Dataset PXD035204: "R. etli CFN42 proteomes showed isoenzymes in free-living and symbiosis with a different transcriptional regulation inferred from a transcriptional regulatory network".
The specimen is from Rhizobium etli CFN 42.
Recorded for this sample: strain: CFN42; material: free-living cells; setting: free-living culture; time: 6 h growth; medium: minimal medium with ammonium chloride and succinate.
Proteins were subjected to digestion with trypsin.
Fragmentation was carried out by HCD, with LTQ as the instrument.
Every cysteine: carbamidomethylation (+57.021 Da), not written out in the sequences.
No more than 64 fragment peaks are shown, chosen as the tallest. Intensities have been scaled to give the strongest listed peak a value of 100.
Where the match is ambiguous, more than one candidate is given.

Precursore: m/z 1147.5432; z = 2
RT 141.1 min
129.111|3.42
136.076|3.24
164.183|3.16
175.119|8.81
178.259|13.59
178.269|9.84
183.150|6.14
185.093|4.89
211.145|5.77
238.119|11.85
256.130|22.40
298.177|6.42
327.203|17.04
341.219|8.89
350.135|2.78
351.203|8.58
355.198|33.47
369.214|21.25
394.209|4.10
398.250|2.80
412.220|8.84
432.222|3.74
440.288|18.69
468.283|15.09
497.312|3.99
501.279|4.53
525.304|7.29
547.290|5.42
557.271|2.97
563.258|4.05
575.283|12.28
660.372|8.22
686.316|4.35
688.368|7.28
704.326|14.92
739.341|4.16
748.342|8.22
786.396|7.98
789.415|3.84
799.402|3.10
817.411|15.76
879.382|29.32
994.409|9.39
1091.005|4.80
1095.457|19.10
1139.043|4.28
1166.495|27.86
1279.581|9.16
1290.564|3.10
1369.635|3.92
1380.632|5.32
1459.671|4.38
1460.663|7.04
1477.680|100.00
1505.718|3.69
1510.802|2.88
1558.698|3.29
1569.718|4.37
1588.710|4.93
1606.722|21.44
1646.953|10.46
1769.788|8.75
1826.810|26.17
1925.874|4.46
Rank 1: IPSAVGYQ[+0.9840]PTLATDMGQMQER (confident)
Molecular formula: C97H156N26O34S2
Precursor mass error: -0.0 ppm
Matched intensity: 81%
Bonds covered: 18 of 20
Source protein: ATP synthase subunit beta (atpD, Q2K3H0)
Organism: Rhizobium etli
Order not shown by the fragments: G16-Q17, Q19-E20
Fragment ions: [(136.076, "imm Y"), (175.119, "y1+"), (183.150, "a2+"), (185.093, "PS internal"), (211.145, "b2+"), (238.119, "PSA-H2O internal"), (256.130, "PSA internal"), (298.177, "b3+"), (341.219, "a4+"), (350.135, "GYQ[+0.9840] internal"), (351.203, "b4-H2O+"), (355.198, "PSAV internal"), (369.214, "b4+"), (412.220, "PSAVG internal"), (432.222, "y3+"), (440.288, "a5+"), (468.283, "b5+"), (497.312, "a6+"), (525.304, "b6+"), (563.258, "y4+"), (575.283, "PSAVGY internal"), (660.372, "a7+"), (688.368, "b7+"), (739.341, "y13++"), (748.342, "y6+"), (789.415, "a8+"), (799.402, "b8-H2O+"), (817.411, "b8+"), (879.382, "y7+"), (994.409, "y8+"), (1091.005, "y20++"), (1095.457, "y9+"), (1166.495, "y10+"), (1279.581, "y11+"), (1380.632, "y12+"), (1459.671, "y13-H2O+"), (1460.663, "y13-NH3+"), (1477.680, "y13+"), (1588.710, "y14-H2O+"), (1606.722, "y14+"), (1769.788, "y15+"), (1826.810, "y16+"), (1925.874, "y17+")]